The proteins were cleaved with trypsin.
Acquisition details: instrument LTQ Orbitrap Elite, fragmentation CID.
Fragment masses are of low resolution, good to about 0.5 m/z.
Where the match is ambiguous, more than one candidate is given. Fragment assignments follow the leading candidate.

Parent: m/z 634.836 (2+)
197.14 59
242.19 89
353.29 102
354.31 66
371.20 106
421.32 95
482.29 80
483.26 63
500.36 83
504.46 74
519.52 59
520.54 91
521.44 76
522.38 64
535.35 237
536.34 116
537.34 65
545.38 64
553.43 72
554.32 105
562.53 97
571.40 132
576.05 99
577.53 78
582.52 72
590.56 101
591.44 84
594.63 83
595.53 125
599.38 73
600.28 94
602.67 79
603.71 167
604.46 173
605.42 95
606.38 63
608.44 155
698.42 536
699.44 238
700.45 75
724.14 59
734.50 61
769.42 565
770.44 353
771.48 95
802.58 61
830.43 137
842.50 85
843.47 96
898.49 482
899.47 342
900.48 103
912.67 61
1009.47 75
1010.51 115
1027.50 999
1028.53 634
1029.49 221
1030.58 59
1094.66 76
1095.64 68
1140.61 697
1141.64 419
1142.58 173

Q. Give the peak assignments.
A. 421.32 y3 +FVR | 535.35 y4 +N | 698.42 y5 +Y | 769.42 y6 +A | 898.49 y7 +E | 1027.50 y8 +E | 1140.61 y9 +L | 242.19 b2 +KL | 371.20 b3 +E | 500.36 b4 +E | 571.40 b5 +A | 734.50 b6 +Y | 1094.66 b9 +NFV | 1009.47 y8-H2O | 1010.51 y8-NH3 | 353.29 b3-H2O | 482.29 b4-H2O | 553.43 b5-H2O | 554.32 b5-NH3 | 830.43 b7-H2O | 699.44 y5 iso1 | 770.44 y6 iso1 | 899.47 y7 iso1 | 1028.53 y8 iso1 | 1141.64 y9 iso1

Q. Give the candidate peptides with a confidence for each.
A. KLEEAYNFVR
Certainty: 99%
Competing matches: none in contention

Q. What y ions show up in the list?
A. y3, y4, y5, y6, y7, y8 and y9.

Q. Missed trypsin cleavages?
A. Uncut after K1; total 1.

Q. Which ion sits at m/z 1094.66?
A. The signal at m/z 1094.66 corresponds to b9, namely the first 9 residues (KLEEAYNFV), charge 1+.

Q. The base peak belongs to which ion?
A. The signal at m/z 1027.50 corresponds to y8, namely the last 8 residues (EEAYNFVR), charge 1+.